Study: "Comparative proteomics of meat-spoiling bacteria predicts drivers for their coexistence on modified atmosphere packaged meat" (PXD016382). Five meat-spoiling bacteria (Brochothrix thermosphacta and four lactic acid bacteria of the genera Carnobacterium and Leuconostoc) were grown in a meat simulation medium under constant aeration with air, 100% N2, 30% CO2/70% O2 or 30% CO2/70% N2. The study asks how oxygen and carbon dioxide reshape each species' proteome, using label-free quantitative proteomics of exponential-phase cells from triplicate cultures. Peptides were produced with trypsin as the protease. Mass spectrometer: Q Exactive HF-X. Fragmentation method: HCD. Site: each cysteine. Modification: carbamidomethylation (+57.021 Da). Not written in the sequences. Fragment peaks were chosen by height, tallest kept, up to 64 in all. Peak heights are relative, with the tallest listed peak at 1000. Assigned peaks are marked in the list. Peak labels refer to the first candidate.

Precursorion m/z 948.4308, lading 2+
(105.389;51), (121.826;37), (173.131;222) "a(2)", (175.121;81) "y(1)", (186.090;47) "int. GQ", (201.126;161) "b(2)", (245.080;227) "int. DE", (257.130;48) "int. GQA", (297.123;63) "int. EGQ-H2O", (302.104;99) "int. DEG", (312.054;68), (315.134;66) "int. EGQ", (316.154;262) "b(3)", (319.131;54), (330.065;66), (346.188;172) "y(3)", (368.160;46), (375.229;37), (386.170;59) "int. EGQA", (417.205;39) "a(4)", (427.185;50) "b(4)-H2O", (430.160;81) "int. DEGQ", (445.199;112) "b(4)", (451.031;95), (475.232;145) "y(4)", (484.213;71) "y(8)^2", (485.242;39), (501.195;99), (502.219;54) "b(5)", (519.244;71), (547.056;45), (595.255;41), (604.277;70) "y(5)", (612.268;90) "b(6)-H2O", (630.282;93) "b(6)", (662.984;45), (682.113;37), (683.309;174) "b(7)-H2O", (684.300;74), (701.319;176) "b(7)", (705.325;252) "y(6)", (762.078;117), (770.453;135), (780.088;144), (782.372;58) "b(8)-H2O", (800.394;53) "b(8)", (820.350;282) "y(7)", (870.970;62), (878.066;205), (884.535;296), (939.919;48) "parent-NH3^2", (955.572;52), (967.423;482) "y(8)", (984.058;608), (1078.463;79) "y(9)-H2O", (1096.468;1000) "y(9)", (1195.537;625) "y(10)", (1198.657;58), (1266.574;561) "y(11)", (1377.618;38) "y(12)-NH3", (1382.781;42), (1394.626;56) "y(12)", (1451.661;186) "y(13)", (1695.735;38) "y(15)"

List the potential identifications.
SLDEGQAVEFDTEEGNR [confident, 99%]

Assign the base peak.
For m/z 1096.468, the assignment is y(9): the last 9 residues (EFDTEEGNR), charge 1+.

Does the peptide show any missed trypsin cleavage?
None.